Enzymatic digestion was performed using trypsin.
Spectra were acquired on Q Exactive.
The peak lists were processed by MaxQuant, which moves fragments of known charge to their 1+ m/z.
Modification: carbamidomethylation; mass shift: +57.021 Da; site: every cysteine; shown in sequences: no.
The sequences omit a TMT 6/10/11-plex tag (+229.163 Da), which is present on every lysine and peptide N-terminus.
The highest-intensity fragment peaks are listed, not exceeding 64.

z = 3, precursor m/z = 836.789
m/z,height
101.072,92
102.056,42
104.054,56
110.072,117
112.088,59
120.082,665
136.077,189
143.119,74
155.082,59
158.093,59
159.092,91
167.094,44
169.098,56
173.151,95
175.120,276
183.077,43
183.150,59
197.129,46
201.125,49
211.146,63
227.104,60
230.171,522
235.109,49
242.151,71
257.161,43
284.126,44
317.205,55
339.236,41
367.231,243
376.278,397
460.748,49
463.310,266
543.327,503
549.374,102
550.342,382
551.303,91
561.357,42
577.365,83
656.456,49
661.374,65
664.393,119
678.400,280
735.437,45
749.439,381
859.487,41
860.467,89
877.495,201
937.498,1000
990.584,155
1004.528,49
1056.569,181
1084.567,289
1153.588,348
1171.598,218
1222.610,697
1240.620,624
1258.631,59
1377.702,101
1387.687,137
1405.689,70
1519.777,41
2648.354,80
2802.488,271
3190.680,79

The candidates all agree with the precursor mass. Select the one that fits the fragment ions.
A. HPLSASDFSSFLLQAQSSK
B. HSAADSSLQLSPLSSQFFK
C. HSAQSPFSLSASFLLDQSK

Candidate A.

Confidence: 0.99
Peak assignments: 101.07 immonium Q, 110.07 immonium H, 120.08 immonium F, 183.15 internal PL-CO, 201.13 internal LS, 211.15 internal PL, 230.17 tag ion, 235.11 internal FS, 242.15 internal LQ, 339.24 a1, 367.23 b1, 376.28 y1, 463.31 y2, 543.33 y8-H2O^2, 549.37 a3, 550.34 y3, 577.37 b3, 661.37 y4-NH3, 678.40 y4, 735.44 b5, 749.44 y5, 859.49 y6-H2O, 860.47 y6-NH3, 877.50 y6, 937.50 b7, 990.58 y7, 1056.57 a8, 1084.57 b8, 1153.59 b9-H2O, 1171.60 b9, 1240.62 b10-H2O, 1258.63 b10, 1377.70 a11, 1387.69 b11-H2O, 1405.69 b11